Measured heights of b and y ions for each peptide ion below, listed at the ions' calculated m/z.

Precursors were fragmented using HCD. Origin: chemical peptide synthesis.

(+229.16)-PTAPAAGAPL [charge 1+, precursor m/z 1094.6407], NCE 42
132.102 [1] <y1>
229.155 [20] <y2>
327.223 [5] <b1>
428.271 [100] <b2>
499.308 [60] <b3>
596.361 [11] <b4>
667.398 [23] <b5>
738.435 [12] <b6>
795.456 [13] <b7>
866.493 [3] <b8>

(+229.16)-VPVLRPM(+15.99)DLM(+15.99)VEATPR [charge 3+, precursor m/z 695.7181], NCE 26
175.119 [6] <y1>
272.172 [7] <y2>
329.239 [78] <b1>
373.219 [3] <y3>
397.776 [13] <b5++>
444.257 [34] <y4>
525.360 [4] <b3>
573.299 [3] <y5>
577.334 [37] <b8++>
633.876 [3] <b9++>
646.305 [12] <y11++>
672.367 [6] <y6>
707.393 [6] <b10++>
756.928 [4] <b11++>
821.449 [35] <b12++>
856.967 [9] <b13++>
878.958 [100] <y15++>
907.491 [18] <b14++>
932.487 [25] <y8>
956.018 [3] <b15++>
1291.602 [3] <y11>

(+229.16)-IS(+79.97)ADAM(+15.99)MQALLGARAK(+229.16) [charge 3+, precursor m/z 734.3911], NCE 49
337.729 [5] <y4++>
343.254 [88] <b1>
366.240 [5] <y5++>
376.276 [100] <y1>
422.782 [5] <y6++>
447.313 [46] <y2>
578.872 [8] <y9++>
644.392 [11] <y10++>
696.317 [12] <b4>
731.473 [23] <y5>
753.428 [7] <y12++>
767.354 [10] <b5>
844.557 [17] <y6>
957.641 [12] <y7>
1028.678 [12] <y8>
1156.736 [6] <y9>
1287.777 [7] <y10>

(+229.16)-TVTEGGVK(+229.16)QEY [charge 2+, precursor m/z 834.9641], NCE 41
182.081 [4] <y1>
331.218 [100] <b1>
430.286 [55] <b2>
531.334 [37] <b3>
615.877 [14] <b8++>
660.377 [42] <b4>
679.906 [9] <b9++>
717.398 [29] <b5>
744.427 [8] <b10++>
774.419 [76] <b6>
796.440 [38] <y4>
873.488 [35] <b7>
895.509 [8] <y5>
952.530 [10] <y6>
1009.552 [27] <y7>
1138.594 [11] <y8>
1239.642 [15] <y9>
1338.710 [7] <y10>

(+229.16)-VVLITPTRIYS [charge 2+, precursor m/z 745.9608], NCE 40
269.113 [8] <y2>
320.177 [9] <y5++>
329.239 [100] <b1>
428.307 [62] <b2>
538.298 [4] <y4>
541.391 [58] <b3>
555.366 [18] <b8++>
611.908 [3] <b9++>
654.475 [32] <b4>
693.440 [2] <b10++>
736.399 [11] <y6>
755.523 [29] <b5>
837.446 [8] <y7>
950.531 [9] <y8>
953.623 [2] <b7>
1063.615 [13] <y9>
1162.683 [20] <y10>

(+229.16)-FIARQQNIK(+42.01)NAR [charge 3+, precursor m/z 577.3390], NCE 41
175.119 [100] <y1>
246.156 [16] <y2>
359.234 [17] <b4++>
360.199 [28] <y3>
377.239 [69] <b1>
487.293 [12] <b6++>
490.323 [77] <b2>
530.305 [63] <y4>
544.314 [42] <b7++>
561.360 [39] <b3>
600.856 [18] <b8++>
620.847 [6] <y10++>
643.389 [25] <y5>
677.389 [11] <y11++>
685.909 [16] <b9++>
717.461 [8] <b4>
742.930 [18] <b10++>
757.432 [31] <y6>
778.449 [13] <b11++>
885.490 [17] <y7>
1013.549 [17] <y8>

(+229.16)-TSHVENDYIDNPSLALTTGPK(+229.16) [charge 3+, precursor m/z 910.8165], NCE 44
237.168 [2] <y2++>
278.158 [44] <b3++>
327.692 [12] <b4++>
331.218 [18] <b1>
376.276 [36] <y1>
392.214 [25] <b5++>
418.250 [37] <b2>
449.235 [14] <b6++>
473.328 [42] <y2>
506.749 [86] <b7++>
530.350 [38] <y3>
555.309 [100] <b3>
588.280 [8] <b8++>
631.398 [22] <y4>
654.377 [32] <b4>
702.336 [5] <b10++>
732.445 [17] <y5>
783.420 [14] <b5>
845.529 [6] <y6>
897.463 [7] <b6>
916.567 [4] <y7>
1012.490 [32] <b7>
1175.553 [8] <b8>
1288.637 [2] <b9>
1403.664 [3] <b10>

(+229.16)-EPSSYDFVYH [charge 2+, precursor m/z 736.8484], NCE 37
156.077 [100] <y1>
319.140 [37] <y2>
359.213 [33] <b1>
418.208 [2] <y3>
456.266 [2] <b2>
543.298 [5] <b3>
630.330 [10] <b4>
793.393 [4] <b5>
908.420 [57] <b6>
1055.488 [27] <b7>
1154.557 [13] <b8>
1317.620 [2] <b9>

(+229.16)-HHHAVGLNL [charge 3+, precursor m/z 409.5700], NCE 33
132.102 [17] <y1>
246.145 [2] <y2>
321.177 [72] <b3++>
356.696 [76] <b4++>
367.229 [10] <b1>
406.230 [30] <b5++>
434.741 [100] <b6++>
491.283 [8] <b7++>
504.288 [30] <b2>
548.304 [11] <b8++>
641.347 [6] <b3>
712.384 [3] <b4>
868.474 [1] <b6>

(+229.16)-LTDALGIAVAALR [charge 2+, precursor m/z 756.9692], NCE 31
175.119 [44] <y1>
288.203 [4] <y2>
343.254 [60] <b1>
359.240 [4] <y3>
430.277 [6] <y4>
444.302 [17] <b2>
529.346 [4] <y5>
559.329 [100] <b3>
600.383 [10] <y6>
630.366 [16] <b4>
713.467 [3] <y7>
743.450 [11] <b5>
770.488 [14] <y8>
800.472 [8] <b6>
883.572 [6] <y9>
913.556 [6] <b7>
954.609 [29] <y10>
984.593 [5] <b8>
1069.636 [4] <y11>
1083.661 [3] <b9>
1154.698 [1] <b10>
1170.684 [5] <y12>

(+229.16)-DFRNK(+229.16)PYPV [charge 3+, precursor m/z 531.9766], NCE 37
215.139 [91] <y2>
324.687 [10] <b3++>
345.197 [81] <b1>
378.202 [3] <y3>
381.708 [6] <b4++>
475.255 [3] <y4>
492.266 [5] <b2>
551.832 [69] <y7++>
560.337 [5] <b5++>
608.864 [3] <b6++>
625.366 [100] <y8++>
648.367 [2] <b3>
690.395 [6] <b7++>
762.410 [3] <b4>
832.513 [2] <y5>

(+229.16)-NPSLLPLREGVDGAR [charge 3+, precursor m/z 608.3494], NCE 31
175.119 [27] <y1>
303.178 [88] <y3>
344.213 [31] <b1>
528.298 [8] <b3>
535.291 [4] <y10++>
560.856 [8] <b8++>
574.294 [8] <y6>
625.377 [4] <b9++>
641.382 [31] <b4>
740.418 [35] <y14++>
754.466 [23] <b5>
760.935 [100] <b12++>
789.446 [12] <b13++>
824.965 [15] <b14++>